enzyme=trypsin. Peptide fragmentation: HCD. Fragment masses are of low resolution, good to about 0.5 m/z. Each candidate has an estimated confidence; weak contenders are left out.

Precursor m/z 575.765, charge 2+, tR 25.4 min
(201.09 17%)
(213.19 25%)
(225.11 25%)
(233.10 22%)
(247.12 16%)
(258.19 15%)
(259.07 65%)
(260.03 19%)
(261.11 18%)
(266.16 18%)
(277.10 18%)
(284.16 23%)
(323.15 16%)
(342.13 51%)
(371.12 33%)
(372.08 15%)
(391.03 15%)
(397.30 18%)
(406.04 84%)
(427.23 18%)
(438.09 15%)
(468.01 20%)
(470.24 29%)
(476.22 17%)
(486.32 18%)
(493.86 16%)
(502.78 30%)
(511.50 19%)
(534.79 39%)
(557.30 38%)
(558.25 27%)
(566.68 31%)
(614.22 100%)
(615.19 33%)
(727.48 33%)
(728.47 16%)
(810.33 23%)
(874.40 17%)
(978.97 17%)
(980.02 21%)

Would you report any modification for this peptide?
Yes, the peptide carries oxidation on M2 and oxidation on M3.

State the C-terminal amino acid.
Lysine [K].

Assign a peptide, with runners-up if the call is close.
EM[+15.9949]M[+15.9949]LGSVSHK, probability 0.99

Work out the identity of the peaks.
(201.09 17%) none
(213.19 25%) none
(225.11 25%) none
(233.10 22%) none
(247.12 16%) none
(258.19 15%) none
(259.07 65%) b2-H2O
(260.03 19%) none
(261.11 18%) none
(266.16 18%) y2-H2O
(277.10 18%) b2
(284.16 23%) y2
(323.15 16%) none
(342.13 51%) none
(371.12 33%) y3
(372.08 15%) none
(391.03 15%) none
(397.30 18%) none
(406.04 84%) b3-H2O
(427.23 18%) none
(438.09 15%) none
(468.01 20%) none
(470.24 29%) y4
(476.22 17%) none
(486.32 18%) none
(493.86 16%) none
(502.78 30%) b9++
(511.50 19%) y9++
(534.79 39%) none
(557.30 38%) y5
(558.25 27%) none
(566.68 31%) parent-H2O++
(614.22 100%) y6
(615.19 33%) y6 isotope
(727.48 33%) y7
(728.47 16%) y7 isotope
(810.33 23%) none
(874.40 17%) y8
(978.97 17%) none
(980.02 21%) none

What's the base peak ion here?
At m/z 614.22 the ion is y6, which denotes the last 6 residues (GSVSHK), charge 1+.

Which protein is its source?
Universal stress protein YxiE (yxiE, P42297), residues 126 to 135.

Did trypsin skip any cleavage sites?
Count: 0.

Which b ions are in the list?
b2 and b9.